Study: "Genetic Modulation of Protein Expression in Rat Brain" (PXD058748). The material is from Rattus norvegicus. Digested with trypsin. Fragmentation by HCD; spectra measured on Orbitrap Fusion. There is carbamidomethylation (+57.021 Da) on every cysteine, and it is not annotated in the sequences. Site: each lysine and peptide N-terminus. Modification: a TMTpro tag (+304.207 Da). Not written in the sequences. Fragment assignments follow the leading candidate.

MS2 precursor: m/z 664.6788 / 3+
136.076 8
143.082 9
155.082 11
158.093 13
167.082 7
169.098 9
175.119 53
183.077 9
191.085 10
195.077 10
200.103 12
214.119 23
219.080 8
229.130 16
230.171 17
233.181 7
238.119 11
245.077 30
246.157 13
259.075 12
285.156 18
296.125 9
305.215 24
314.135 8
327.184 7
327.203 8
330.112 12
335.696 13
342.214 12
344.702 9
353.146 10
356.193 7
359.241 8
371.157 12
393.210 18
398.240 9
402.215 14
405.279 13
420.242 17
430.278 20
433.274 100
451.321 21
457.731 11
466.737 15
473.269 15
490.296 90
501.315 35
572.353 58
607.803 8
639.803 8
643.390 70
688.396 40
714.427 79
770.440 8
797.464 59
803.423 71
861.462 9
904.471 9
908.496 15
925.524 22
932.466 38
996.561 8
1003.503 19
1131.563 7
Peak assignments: 175.12 is y1+ +R, 246.16 is y2+ +A, 359.24 is y3+ +L, 430.28 is y4+ +A, 501.32 is y5+ +A, 572.35 is y6+ +A, 643.39 is y7+ +A, 714.43 is y8+ +A, 861.46 is y9+ +M(+15.99), 433.27 is b1+ +Q, 490.30 is b2+ +G, 688.40 is b4+ +PT, 803.42 is b5+ +D, 932.47 is b6+ +E, 1003.50 is b7+ +A, 1131.56 is b8+ +Q, 158.09 is y1-NH3+, 229.13 is y2-NH3+, 342.21 is y3-NH3+, 797.46 is y9-CH4SO+, 925.52 is y10-CH4SO+, 996.56 is y11-CH4SO+, 473.27 is b2-NH3+, 405.28 is a1+, 904.47 is a6+, 143.08 is internal-AA, 155.08 is internal-GP, 191.09 is internal-M(+15.99)A-CO, 200.10 is internal-AQ, 214.12 is internal-AAA, 219.08 is internal-M(+15.99)A, 245.08 is internal-DE, 285.16 is internal-AAAA, 296.13 is internal-PTD-H2O, 314.14 is internal-PTD, 327.20 is internal-AAAL, 371.16 is internal-GPTD, 305.22 is tag ion
Candidates:
1. QGPTDEAQM(+15.99)AAAAALAR (confidence 99%)
Molecular formula: C76[13C]7H139N23[15N]2O29S; Theoretical neutral mass: 1991.0067 Da; Intensity explained: 78%; Cleavages seen: 15 of 16; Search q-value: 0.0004; Precursor neutral mass: 1991.015 Da; Residues whose order the peaks leave open: P3-T4